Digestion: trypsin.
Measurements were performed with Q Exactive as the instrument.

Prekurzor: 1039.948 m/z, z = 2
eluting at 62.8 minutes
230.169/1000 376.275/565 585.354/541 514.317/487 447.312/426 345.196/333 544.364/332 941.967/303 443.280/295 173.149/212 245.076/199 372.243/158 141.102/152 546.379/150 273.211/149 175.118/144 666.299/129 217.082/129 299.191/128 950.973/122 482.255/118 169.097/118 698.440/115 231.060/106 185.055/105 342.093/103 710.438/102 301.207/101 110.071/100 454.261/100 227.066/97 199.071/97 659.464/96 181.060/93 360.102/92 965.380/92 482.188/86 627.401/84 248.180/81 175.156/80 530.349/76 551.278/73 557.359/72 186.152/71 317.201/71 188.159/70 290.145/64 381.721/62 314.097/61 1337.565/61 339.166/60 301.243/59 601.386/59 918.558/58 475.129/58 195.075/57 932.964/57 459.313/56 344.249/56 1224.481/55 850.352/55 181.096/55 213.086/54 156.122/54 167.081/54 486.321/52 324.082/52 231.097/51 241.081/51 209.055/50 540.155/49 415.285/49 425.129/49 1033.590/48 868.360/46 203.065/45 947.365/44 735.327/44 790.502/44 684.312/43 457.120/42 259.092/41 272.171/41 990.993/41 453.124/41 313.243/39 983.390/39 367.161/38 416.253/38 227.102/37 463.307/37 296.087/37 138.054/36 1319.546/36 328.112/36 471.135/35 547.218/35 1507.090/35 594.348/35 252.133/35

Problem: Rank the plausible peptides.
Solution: [+229.1629]-DHS[+79.9663]DS[+79.9663]DDQMLVAK[+229.1629] [high, 99%]

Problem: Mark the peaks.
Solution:
ion	m/z
y1 +K[+229.1629]	376.28
y2 +A	447.31
y3 +V	546.38
y4 +L	659.46
y5 +M	790.50
y6 +Q	918.56
y7 +D	1033.59
b1 +[+229.1629]-D	345.20
b2 +H	482.26
b3-H3PO4	551.28
b4-H3PO4	666.30
a1	317.20
a2	454.26
imm(H)	110.07
cleaved tag	230.17

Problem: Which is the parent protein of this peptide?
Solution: G patch domain-containing protein 2 (GPATCH2, Q9NW75), residues 113 to 125.

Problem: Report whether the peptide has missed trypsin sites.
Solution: There are none.

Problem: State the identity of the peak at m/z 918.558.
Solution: The ion at m/z 918.558 is y6, corresponding to the last 6 residues (QMLVAK), charge 1+.

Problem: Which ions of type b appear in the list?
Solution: b1 and b2.